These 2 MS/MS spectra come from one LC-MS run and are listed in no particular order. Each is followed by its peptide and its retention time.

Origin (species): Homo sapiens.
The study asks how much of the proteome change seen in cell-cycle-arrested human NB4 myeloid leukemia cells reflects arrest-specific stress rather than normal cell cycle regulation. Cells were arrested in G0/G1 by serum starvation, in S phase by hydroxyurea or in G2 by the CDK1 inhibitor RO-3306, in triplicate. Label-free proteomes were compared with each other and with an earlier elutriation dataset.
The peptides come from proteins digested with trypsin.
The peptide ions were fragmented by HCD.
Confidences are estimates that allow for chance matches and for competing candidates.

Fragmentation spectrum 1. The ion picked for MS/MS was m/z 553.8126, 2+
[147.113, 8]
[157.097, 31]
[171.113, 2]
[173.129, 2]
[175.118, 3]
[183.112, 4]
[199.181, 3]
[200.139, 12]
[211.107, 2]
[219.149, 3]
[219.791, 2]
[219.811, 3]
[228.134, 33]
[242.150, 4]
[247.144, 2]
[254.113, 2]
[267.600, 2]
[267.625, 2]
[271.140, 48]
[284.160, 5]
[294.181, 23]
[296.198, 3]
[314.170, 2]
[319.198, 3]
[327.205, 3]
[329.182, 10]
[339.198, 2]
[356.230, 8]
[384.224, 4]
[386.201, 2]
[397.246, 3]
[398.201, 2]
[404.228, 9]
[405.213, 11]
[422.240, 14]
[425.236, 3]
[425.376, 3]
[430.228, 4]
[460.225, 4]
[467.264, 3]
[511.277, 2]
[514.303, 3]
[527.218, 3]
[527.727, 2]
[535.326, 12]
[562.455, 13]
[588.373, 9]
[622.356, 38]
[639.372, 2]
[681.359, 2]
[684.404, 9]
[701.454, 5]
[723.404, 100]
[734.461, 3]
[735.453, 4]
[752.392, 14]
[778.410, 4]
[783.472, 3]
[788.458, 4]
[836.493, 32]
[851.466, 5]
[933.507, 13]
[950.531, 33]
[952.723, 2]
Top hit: (carb)-LNITSLQFK
Confidence: secure
Other candidates: -
Interpreted peaks: 147.113 is y1, 157.097 is b1, 200.139 is internal-NI-CO, 228.134 is internal-NI, 242.150 is internal-LQ, 254.113 is b2-NH3, 271.140 is b2, 294.181 is y2, 329.182 is internal-NIT, 356.230 is a3, 384.224 is b3, 404.228 is y3-H2O, 405.213 is y3-NH3, 422.240 is y3, 430.228 is internal-TSLQ, 467.264 is b4-H2O, 535.326 is y4, 622.356 is y5, 723.404 is y6, 836.493 is y7, 933.507 is y8-NH3, 950.531 is y8
Recorded at 98.0 min

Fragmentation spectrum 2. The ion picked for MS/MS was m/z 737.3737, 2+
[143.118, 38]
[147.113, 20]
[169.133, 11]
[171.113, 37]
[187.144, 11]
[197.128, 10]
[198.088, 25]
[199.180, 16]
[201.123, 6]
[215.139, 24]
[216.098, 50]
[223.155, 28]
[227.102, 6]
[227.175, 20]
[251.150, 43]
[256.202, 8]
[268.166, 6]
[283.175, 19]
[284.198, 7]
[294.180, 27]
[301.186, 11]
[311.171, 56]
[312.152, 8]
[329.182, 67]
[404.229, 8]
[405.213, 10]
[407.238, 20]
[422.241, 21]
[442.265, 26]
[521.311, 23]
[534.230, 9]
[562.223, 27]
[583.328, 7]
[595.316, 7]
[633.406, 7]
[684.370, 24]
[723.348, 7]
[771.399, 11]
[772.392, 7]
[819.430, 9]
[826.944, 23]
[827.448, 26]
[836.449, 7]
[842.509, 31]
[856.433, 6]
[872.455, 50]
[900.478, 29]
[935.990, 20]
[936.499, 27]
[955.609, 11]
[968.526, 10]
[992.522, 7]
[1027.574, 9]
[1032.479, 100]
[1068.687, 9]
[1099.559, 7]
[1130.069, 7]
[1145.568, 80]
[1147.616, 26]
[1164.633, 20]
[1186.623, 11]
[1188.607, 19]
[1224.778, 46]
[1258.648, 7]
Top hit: (carb)-ATILC(cam)TSYVQFK
Confidence: secure
Other candidates: -
Interpreted peaks: 147.113 is y1, 187.144 is internal-TI-CO, 197.128 is internal-TI-H2O, 198.088 is b2-H2O, 199.180 is internal-IL-CO, 215.139 is internal-TI, 216.098 is b2, 227.175 is internal-IL, 294.180 is y2, 301.186 is a3, 311.171 is b3-H2O, 329.182 is b3, 404.229 is y3-H2O, 405.213 is y3-NH3, 422.241 is y3, 442.265 is b4, 521.311 is y4, 684.370 is y5, 771.399 is y6, 872.455 is y7, 1032.479 is y8, 1145.568 is y9, 1258.648 is y10
Recorded at 97.0 min